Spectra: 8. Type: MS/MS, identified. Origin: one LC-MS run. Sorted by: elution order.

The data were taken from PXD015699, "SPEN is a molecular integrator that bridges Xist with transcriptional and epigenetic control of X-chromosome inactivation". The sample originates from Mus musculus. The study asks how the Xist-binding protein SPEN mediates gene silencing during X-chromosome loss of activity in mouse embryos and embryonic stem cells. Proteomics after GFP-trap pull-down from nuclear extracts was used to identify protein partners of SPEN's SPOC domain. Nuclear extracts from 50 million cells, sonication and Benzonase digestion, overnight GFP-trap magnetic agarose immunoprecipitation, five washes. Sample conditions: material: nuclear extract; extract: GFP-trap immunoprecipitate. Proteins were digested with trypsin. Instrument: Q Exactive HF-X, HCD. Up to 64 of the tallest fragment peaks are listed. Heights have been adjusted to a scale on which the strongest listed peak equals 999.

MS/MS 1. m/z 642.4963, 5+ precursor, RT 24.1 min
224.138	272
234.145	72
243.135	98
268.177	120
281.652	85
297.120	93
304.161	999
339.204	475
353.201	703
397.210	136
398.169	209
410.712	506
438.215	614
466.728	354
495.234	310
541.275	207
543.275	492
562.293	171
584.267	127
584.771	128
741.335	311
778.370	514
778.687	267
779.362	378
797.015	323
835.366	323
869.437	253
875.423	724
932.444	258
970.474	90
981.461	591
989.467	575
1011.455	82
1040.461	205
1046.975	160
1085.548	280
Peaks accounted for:
mz,ion
234.145,y2
224.138,y4^2
562.293,y5
281.652,y5^2
778.370,y7
875.423,y8
438.215,y8^2
932.444,y9
466.728,y9^2
989.467,y10
495.234,y10^2
797.015,y23^3
835.366,y24^3
353.201,b5^2
410.712,b6^2
778.687,b21^3
268.177,b2-17
Top candidate: KRPWHDGSGTSEHREMEAQGGPSEDRGSK
P(correct): 90%
Precursor error: -1.5 ppm | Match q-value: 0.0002

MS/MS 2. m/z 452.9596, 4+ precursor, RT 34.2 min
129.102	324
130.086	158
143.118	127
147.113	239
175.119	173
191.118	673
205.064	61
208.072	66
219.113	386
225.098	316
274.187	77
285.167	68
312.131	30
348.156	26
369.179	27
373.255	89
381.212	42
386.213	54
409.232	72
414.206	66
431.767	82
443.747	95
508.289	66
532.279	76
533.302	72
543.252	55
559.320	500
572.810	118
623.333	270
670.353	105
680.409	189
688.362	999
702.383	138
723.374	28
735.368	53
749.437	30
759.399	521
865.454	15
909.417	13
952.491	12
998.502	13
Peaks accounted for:
mz,ion
147.113,y1
909.417,y7
285.167,b2
414.206,b3
543.252,b4
129.102,y1-18
130.086,y1-17
386.213,a3
Top candidate: RQEEEEVDKMMEQK
P(correct): 90%
Precursor error: +0.7 ppm | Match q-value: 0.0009

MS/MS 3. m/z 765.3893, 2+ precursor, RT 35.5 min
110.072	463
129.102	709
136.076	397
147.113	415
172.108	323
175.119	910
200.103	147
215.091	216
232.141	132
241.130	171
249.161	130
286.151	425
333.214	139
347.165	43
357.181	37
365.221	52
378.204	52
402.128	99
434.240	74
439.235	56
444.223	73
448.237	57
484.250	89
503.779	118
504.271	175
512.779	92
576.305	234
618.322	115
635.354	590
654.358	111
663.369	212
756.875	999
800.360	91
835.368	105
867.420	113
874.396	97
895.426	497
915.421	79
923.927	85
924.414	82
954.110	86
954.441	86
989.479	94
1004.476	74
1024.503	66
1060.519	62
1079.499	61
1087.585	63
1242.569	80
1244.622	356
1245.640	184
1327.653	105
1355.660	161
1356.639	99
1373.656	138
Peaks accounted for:
mz,ion
175.119,y1
635.354,y5
1244.622,y11
1373.656,y12
286.151,b2
484.250,b4
895.426,b8
1079.499,b10
1242.569,b11
1355.660,b12
434.240,y3-17
618.322,y5-17
1356.639,y12-17
756.875,parent-17^2
136.076,imm Y
Top candidate: REPTGPQEPSYLR
P(correct): 99%
Precursor error: +0.4 ppm | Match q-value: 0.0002

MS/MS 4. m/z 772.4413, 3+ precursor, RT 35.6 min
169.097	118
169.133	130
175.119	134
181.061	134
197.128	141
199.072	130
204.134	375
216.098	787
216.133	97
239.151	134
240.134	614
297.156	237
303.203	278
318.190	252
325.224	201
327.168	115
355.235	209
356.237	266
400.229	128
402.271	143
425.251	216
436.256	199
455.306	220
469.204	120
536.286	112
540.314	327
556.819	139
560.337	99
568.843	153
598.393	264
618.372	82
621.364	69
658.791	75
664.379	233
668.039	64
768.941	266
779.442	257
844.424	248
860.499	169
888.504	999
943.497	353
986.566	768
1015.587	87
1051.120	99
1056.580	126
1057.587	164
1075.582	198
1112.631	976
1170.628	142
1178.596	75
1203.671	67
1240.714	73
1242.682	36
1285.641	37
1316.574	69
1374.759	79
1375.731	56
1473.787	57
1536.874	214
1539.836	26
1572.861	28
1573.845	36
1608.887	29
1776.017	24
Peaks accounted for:
mz,ion
204.134,y2
303.203,y3
402.271,y4
598.393,y6
1015.587,y11
1112.631,y12
556.819,y12^2
1536.874,y16
768.941,y16^2
1776.017,y19
888.504,y19^2
986.566,y21^2
216.098,b2
540.314,b5
779.442,b8
1075.582,b11
199.072,b2-17
327.168,b3-17
1057.587,b11-18
169.097,internal-PA
169.133,internal-PV-28
197.128,internal-PV
240.134,internal-PAA
297.156,internal-PAQ
325.224,internal-KPV
355.235,internal-VVVG
425.251,internal-PAQK
436.256,internal-PVPAA
536.286,internal-PAAPAQ
Top candidate: SQKPVPAAPAQKPGTSTAPVVVGK
P(correct): 90%
Precursor error: +0.5 ppm | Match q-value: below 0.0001

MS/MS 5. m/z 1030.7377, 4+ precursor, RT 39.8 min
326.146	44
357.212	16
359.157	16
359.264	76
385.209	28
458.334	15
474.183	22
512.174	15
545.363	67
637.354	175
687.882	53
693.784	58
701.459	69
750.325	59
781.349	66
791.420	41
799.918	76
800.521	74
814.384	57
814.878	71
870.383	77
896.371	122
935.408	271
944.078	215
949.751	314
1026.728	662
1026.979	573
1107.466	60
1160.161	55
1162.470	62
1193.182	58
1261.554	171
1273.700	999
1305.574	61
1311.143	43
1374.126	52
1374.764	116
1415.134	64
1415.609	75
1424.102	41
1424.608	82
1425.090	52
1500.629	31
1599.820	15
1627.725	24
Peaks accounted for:
mz,ion
359.264,y3
458.334,y4
545.363,y5
701.459,y7
800.521,y8
1273.700,y13
637.354,y13^2
1374.764,y14
687.882,y14^2
799.918,y16^2
1311.143,y25^2
385.209,b4
781.349,b8
896.371,b9
1162.470,b11
693.784,b13^2
750.325,b14^2
1627.725,b15
814.384,b15^2
1261.554,b23^2
870.383,b24^3
1424.102,b26^2
949.751,b26^3
1107.466,b31^3
791.420,y16-17^2
1415.134,b26-18^2
1415.609,b26-17^2
357.212,a4
326.146,internal-SHT
359.157,internal-PSSS
474.183,internal-PSSSD
814.878,b15^2 13C
1424.608,b26^2 13C
Top candidate: AAIESGHDDHESHIKQNAHVDDDSHTPSSSDVGVSVIVK
P(correct): 90%
Precursor error: +1.2 ppm | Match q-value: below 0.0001

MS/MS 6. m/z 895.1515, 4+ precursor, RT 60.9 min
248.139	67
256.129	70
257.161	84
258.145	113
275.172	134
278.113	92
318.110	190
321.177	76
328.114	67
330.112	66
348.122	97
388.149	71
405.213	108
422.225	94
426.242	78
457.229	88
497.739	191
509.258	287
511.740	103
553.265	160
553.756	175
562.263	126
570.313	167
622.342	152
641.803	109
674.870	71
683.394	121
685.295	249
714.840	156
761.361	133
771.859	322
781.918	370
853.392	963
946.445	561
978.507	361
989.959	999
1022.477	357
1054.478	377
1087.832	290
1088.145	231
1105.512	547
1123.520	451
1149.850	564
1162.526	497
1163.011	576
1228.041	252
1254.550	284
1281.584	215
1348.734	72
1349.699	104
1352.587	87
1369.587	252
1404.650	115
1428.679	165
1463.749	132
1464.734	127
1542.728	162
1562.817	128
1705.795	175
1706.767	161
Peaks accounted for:
mz,ion
275.172,y2
426.242,y6^2
1428.679,y11
714.840,y11^2
1542.728,y12
771.859,y12^2
1705.795,y13
853.392,y13^2
946.445,y15^2
989.959,y16^2
1054.478,y17^2
1162.526,y19^2
1228.041,y20^2
318.110,b3
761.361,b7
1022.477,b9
511.740,b9^2
1123.520,b10
562.263,b10^2
1254.550,b11
1369.587,b12
685.295,b12^2
257.161,y2-18
258.145,y2-17
1105.512,b10-18
553.265,b10-18^2
553.756,b10-17^2
278.113,internal-YN
330.112,internal-TMD-18
348.122,internal-TMD
Top candidate: MGESSLRNFTMDTESSVYNFEGEDYREKQK
P(correct): 99%
Precursor error: -0.1 ppm | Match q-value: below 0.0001
Probably co-isolated: IIVDELKQEVISTSSK (2+), giving y3 321.177, y4 422.225, y5 509.258, b5 570.313, y6 622.342, b6 683.394, y9 978.507, y12 1348.734, y13 1463.749, y14 1562.817

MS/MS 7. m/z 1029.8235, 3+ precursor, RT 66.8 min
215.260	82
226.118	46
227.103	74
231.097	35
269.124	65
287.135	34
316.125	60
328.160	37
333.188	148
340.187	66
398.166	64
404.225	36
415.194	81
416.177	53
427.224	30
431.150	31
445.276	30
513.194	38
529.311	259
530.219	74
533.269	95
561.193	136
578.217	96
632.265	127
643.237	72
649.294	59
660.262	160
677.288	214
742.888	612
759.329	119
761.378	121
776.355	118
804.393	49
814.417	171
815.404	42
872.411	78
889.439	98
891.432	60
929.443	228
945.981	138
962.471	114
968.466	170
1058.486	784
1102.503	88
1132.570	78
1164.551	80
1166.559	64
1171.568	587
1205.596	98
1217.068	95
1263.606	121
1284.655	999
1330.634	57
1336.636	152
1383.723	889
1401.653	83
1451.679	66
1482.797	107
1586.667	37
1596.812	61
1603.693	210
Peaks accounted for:
mz,ion
404.225,y4
533.269,y5
761.378,y7
1102.503,y10
742.888,y13^2
945.981,y16^2
1205.596,y20^2
1336.636,y22^2
1451.679,y24^2
287.135,b3
416.177,b4
1603.693,b13
269.124,b3-18
398.166,b4-18
660.262,b6-18
1586.667,b13-17
340.187,internal-IPE
Top candidate: NATEFDFEKDKYDIRIPEDLDETAGR
P(correct): 90%
Precursor error: +0.6 ppm | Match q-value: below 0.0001
Probably co-isolated: FDSNNVVLIEDNGNPVGTR (2+), giving y3 333.188, y5 529.311, b5 578.217, b6 677.288, b7 776.355, y8 814.417, b8 889.439, y9 929.443, y10 1058.486, y11 1171.568, y12 1284.655, y13 1383.723, y14 1482.797

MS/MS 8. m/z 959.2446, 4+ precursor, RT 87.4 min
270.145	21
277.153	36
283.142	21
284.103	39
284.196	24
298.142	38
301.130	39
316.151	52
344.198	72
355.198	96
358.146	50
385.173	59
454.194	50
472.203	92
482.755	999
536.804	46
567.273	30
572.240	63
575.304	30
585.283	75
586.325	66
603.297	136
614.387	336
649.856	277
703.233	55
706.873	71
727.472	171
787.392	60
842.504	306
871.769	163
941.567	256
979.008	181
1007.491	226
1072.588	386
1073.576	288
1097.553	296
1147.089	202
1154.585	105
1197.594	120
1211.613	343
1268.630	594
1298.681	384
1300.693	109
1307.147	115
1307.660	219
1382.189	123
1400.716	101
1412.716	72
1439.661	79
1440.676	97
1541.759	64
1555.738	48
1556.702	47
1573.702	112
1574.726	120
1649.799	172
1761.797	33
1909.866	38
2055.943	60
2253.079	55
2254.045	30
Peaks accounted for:
mz,ion
614.387,y5
727.472,y6
842.504,y7
941.567,y8
536.804,y9^2
649.856,y11^2
706.873,y12^2
316.151,b3
603.297,b6
1097.553,b20^2
1147.089,b21^2
1211.613,b22^2
1268.630,b23^2
1197.594,y20-18^2
298.142,b3-18
385.173,b4-18
472.203,b5-18
585.283,b6-18
575.304,a6
355.198,internal-PEK
358.146,internal-PEM
572.240,internal-PEMVD
Top candidate: DISSSLIALADKHAREVEEEVENPEMVDLPEKLK
P(correct): 90%
Precursor error: +2.3 ppm | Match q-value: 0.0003